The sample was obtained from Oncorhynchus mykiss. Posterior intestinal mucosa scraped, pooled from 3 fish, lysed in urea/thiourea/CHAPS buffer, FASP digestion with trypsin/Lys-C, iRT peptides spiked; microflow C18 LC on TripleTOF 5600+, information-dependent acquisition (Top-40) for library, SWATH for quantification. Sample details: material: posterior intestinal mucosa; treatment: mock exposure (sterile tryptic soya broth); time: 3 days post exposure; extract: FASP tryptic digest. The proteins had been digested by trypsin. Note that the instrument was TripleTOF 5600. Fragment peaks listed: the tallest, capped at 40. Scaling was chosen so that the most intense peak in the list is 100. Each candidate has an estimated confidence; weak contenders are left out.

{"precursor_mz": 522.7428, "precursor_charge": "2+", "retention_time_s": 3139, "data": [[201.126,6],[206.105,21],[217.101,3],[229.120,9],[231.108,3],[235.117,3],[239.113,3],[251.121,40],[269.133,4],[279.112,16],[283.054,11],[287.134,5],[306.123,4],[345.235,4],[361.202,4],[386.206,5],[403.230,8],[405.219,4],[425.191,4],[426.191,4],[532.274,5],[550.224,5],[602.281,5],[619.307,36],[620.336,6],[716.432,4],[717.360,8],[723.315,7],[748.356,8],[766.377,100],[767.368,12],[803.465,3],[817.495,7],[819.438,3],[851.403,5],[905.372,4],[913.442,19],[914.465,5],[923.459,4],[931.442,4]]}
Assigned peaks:
201.126: int. EV-CO
229.120: int. EV
251.121: a2
287.134: y2-NH3
386.206: y3-NH3
403.230: y3
532.274: y4
602.281: y5-NH3
619.307: y5
723.315: b6-H2O
748.356: y6-H2O
766.377: y6
913.442: y7
Ranking:
1. MFFSEVER 99%
PTMs: none
Calculated monoisotopic mass: 1043.4746 Da
Precursor error: -3.4 ppm
Explained intensity: 62%
Bonds covered: 5 of 7
Protein match: Proliferation-associated 2G4, a (pa2g4a, A0A060XD09)
Location: 263-270
Taxon: Oncorhynchus mykiss
Observed mass: 1043.471 Da